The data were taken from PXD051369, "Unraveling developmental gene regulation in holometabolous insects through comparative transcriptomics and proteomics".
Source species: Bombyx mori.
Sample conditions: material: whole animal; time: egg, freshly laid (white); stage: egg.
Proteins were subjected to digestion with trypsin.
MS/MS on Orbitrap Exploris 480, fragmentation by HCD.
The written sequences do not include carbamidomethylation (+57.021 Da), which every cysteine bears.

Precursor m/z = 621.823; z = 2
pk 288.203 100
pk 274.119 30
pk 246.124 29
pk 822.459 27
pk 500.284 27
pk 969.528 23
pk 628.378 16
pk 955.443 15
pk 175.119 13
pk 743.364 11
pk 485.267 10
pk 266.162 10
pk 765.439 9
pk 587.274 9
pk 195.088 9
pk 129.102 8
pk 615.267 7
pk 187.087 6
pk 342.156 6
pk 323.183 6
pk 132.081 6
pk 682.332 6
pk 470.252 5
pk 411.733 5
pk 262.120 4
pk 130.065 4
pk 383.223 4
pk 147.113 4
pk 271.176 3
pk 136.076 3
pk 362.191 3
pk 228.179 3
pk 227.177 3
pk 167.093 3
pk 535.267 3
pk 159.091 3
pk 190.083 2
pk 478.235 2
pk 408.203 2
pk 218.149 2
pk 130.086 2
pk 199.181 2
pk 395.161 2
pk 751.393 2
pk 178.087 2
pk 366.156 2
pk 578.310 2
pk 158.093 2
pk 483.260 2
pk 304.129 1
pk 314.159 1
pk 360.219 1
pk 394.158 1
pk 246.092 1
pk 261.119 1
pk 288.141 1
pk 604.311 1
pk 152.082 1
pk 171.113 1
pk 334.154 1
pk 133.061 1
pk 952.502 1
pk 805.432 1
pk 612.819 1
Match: SWFGHKPDLR
ID confidence: 0.99
Molecular formula: C58H83N17O14
Theoretical neutral mass: 1241.6305 Da
Bonds covered: 8 of 9
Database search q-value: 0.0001
From protein: Uncharacterized protein (A0A8R1WG48)
Residues: 615-624
Species: Bombyx mori
Residues whose order the peaks leave open: P7-D8
Peak annotations: [(158.093, "y1-NH3"), (159.091, "Imm-W"), (167.093, "internal GH-CO"), (175.119, "y1"), (195.088, "internal GH"), (246.124, "a2"), (266.162, "internal HK"), (271.176, "y2-NH3"), (274.119, "b2"), (288.203, "y2"), (323.183, "internal GHK"), (334.154, "internal WF"), (342.156, "internal FGH"), (383.223, "y6^2+"), (411.733, "y7^2+"), (470.252, "internal FGHK"), (483.260, "y4-NH3"), (485.267, "y8^2+"), (500.284, "y4"), (578.310, "y9^2+"), (587.274, "a5"), (612.819, "prec-H2O^2+"), (615.267, "b5"), (628.378, "y5"), (743.364, "b6"), (765.439, "y6"), (805.432, "y7-NH3"), (822.459, "y7"), (952.502, "y8-NH3"), (955.443, "b8"), (969.528, "y8")]